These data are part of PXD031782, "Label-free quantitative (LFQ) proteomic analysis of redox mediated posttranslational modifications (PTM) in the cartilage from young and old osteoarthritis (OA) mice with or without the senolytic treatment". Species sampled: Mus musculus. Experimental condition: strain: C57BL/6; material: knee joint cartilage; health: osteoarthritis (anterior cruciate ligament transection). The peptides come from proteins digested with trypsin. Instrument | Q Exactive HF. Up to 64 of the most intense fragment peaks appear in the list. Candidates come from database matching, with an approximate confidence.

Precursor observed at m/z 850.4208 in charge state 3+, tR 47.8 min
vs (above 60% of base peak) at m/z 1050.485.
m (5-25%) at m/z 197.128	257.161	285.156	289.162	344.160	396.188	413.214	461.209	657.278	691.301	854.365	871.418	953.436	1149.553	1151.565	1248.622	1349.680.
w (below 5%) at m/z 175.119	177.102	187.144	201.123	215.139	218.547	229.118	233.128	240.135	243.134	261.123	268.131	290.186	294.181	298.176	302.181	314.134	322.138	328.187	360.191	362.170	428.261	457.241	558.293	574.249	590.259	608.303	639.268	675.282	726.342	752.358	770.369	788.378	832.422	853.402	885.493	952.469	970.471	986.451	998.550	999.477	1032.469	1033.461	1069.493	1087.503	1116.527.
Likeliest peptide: (cam)-NLQPDTPYTITVVPVYTEGDGGR
Chance of being right: 70%
Neutral mass: 2548.241 Da
Explained peaks:
  175.119 y1 +R
  289.162 y3 +GG
  461.209 y5 +GD
  691.301 y7 +TE
  854.365 y8 +Y
  953.436 y9 +V
  1050.485 y10 +P
  1149.553 y11 +V
  1248.622 y12 +V
  1349.680 y13 +T
  285.156 b2 +(cam)-NL
  413.214 b3 +Q
  726.342 b6 +PDT
  986.451 b8 +PY
  1087.503 b9 +T
  1032.469 y10-H2O
  1033.461 y10-NH3
  268.131 b2-NH3
  396.188 b3-NH3
  1069.493 b9-H2O
  257.161 a2
  187.144 TI-CO internal
  197.128 VP internal
  201.123 TV internal
  215.139 TI internal
  233.128 PY-CO internal
  261.123 PY internal
  314.134 PDT internal
  344.160 TPY-H2O internal
  360.191 PVY internal
  362.170 TPY internal
  574.249 PDTPY internal